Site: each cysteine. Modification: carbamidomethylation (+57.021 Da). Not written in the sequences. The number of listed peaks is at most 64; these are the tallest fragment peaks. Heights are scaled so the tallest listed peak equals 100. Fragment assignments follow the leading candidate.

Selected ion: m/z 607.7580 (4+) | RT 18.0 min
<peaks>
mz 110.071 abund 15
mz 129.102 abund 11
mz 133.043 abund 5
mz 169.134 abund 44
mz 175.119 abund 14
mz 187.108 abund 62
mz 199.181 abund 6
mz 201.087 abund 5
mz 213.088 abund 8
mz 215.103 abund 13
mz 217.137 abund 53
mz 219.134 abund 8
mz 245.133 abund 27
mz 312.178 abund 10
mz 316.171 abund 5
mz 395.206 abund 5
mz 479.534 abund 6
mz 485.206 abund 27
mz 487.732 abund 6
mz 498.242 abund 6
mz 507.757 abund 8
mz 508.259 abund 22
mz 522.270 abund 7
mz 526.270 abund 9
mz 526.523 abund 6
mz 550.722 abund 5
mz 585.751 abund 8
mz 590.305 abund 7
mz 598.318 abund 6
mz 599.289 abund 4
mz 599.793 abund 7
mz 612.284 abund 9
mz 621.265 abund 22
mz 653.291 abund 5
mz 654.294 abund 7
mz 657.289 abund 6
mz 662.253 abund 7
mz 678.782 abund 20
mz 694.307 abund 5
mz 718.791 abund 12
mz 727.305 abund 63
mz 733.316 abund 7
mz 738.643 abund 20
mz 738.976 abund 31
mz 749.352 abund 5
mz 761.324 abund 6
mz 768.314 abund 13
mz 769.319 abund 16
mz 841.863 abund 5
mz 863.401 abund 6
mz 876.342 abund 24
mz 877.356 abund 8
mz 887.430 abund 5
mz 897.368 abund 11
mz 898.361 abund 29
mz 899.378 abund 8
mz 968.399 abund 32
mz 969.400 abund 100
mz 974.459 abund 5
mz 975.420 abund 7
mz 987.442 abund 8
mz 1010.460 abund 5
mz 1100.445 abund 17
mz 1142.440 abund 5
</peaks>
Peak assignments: 727.305 (y12++); 187.108 (a2); 738.976 (y18+++ 13C); 485.206 (y12+++); 876.342 (b7); 621.265 (y10++); 678.782 (y11++); 738.643 (y18+++); 110.071 (H immonium); 175.119 (y1); 768.314 (y13-NH3++); 215.103 (b2); 718.791 (y12-NH3++); 312.178 (y2); 612.284 (y5); 585.751 (y9++); 975.420 (b8); 498.242 (y4); 863.401 (y7); 657.289 (y16+++); 1010.460 (y8); 749.352 (y6); 133.043 (C(cam) immonium)
Suggested sequence: DVDECKEVPDACFNHNGEHR
P(correct): 99%
PTMs: only the fixed ones; Error: +2.5 ppm; Explained intensity: 42%; Bond coverage: 14 of 19; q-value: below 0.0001; Protein match: Thrombospondin-1 (Thbs1, P35441); Location: 588-607; Observed mass: 2427.003 Da; Stretches of unproven order: D1-V2, D3-E4, C5-E7, G17-E18
Probable co-eluting peptide: LMAEDEEGYR (2+, m/z 606.77): 245.133 (b2); 316.171 (b3); 395.206 (y3); 653.291 (y5); 968.399 (y8)

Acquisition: Material from Mus musculus was analysed. The study asks how loss of TNFα in muscle affects myoblast differentiation and which proteins in the TNFα pathway change. Primary myoblasts from floxed control and TNFα conditional knockout mice were differentiated for 2 days, and their nuclear and cytoplasmic proteins were profiled separately. Nuclear/cytoplasmic protein kit extraction, sonication, acetone precipitation, trypsin digestion, DTT/IAA; nanoLC (EASY-nLC 1200, 25 cm C18, 90 min gradient) on Orbitrap Exploris 480 with FAIMS (-45/-65 V), DDA top-25 HCD. Experimental condition: material: primary myoblasts; genotype: floxed control (Tnf flox); time: 2 days differentiation; extract: nuclear protein fraction. Cleavage enzyme: trypsin. Run on Orbitrap Exploris 480, fragmented with HCD.